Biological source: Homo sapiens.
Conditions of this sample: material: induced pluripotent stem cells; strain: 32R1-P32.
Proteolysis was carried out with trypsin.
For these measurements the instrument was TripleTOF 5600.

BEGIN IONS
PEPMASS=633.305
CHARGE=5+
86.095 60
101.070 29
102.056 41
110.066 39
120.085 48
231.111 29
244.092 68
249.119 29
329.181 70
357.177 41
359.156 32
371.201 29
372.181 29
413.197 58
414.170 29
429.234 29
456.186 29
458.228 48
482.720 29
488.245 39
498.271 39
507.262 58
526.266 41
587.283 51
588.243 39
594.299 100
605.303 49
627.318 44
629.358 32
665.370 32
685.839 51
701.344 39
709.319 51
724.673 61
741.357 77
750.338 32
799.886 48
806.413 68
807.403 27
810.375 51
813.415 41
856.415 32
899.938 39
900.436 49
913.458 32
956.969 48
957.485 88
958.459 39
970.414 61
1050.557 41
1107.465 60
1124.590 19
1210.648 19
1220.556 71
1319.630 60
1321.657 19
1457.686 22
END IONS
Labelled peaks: 507.262 [y_5], 594.299 [y_6], 709.319 [y_7], 810.375 [y_8], 970.414 [y_9], 1107.465 [y_10], 1220.556 [y_11], 1319.630 [y_12], 799.886 [y_15++], 856.415 [y_16++], 899.938 [y_17++], 956.969 [y_18++], 329.181 [b_3], 458.228 [b_4], 605.303 [b_5], 587.283 [b_5-H2O], 701.344 [b_6-NH3], 957.485 [b_8-H2O], 958.459 [b_8-NH3], 913.458 [b_16-H2O++], 357.177 [int NLE], 86.095 [imm. L/I], 101.070 [imm. Q], 102.056 [imm. E], 900.436 [y_17++ 13C]
Candidates:
* TNLEFLQEQFNSIAAHVLHC[Carbamidomethyl]TDSGFGAR - 0.99
Calculated mass: 3161.4989 Da; Bond coverage: 15 of 27; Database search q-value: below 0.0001; Organism: Homo sapiens; Precursor neutral mass: 3161.489 Da